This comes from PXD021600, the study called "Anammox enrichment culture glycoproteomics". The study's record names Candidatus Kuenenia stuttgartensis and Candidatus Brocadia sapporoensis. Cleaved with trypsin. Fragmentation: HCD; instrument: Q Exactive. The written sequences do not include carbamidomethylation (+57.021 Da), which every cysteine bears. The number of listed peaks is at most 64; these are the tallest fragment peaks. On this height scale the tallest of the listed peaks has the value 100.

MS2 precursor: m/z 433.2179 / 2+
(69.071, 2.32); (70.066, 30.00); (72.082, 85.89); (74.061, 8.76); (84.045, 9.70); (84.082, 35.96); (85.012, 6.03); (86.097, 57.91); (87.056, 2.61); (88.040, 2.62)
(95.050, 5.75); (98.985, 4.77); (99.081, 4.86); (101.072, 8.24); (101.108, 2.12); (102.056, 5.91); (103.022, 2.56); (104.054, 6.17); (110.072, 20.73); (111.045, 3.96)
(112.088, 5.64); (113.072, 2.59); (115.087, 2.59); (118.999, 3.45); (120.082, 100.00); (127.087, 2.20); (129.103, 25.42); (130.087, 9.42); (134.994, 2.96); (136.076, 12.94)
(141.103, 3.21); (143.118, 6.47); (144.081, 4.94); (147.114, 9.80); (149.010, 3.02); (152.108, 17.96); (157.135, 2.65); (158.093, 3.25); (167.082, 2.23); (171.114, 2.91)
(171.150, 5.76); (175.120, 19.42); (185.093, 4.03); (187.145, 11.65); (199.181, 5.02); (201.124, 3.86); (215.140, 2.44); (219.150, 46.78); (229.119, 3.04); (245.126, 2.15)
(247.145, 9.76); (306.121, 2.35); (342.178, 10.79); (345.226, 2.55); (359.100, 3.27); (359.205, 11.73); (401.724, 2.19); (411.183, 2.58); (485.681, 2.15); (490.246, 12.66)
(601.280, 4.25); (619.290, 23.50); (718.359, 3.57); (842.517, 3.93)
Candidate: FVEMPSR 0.98
Modifications: none
Molecular formula: C38H60N10O11S
Bond coverage: 5 of 6
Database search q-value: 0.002
Protein's organism: Kuenenia stuttgartiensis
Cleavage: one end was not made by the enzyme
Annotated peaks:
70.066,immonium P
72.082,immonium V
84.045,immonium E-H2O
102.056,immonium E
104.054,immonium M
112.088,immonium R-NH3
120.082,immonium F
158.093,y1-NH3+
167.082,internal PS-H2O
175.120,y1+
185.093,internal PS
201.124,internal VE-CO
219.150,a2+
229.119,internal VE
245.126,y2-NH3+
247.145,b2+
342.178,y3-NH3+
359.205,y3+
490.246,y4+
601.280,y5-H2O+
619.290,y5+
718.359,y6+